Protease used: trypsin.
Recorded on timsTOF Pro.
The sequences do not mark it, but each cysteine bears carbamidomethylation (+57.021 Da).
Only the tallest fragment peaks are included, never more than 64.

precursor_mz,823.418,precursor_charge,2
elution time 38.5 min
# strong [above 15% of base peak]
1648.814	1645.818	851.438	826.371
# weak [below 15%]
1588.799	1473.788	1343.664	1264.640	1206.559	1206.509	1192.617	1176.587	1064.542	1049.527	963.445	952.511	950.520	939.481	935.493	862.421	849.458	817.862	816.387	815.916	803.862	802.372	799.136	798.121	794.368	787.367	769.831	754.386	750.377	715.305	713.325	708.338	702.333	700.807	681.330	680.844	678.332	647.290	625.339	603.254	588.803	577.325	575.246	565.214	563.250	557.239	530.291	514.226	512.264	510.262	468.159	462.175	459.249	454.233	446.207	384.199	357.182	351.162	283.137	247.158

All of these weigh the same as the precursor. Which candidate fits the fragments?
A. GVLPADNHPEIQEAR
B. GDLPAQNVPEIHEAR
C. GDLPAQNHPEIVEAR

Option B: GDLPAQNVPEIHEAR. Match counts for b and y ions: 1 for A, 11 for B and 7 for C.

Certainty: confident
Assigned peaks: y4 (512.264) | y5 (625.339) | y6 (754.386) | y7 (851.438) | y8 (950.520) | y9 (1064.542) | y10 (1192.617) | y12^2 (680.844) | y13 (1473.788) | y14 (1588.799) | b5 (454.233) | y3-H2O (357.182) | y12-NH3 (1343.664) | b7-H2O (678.332)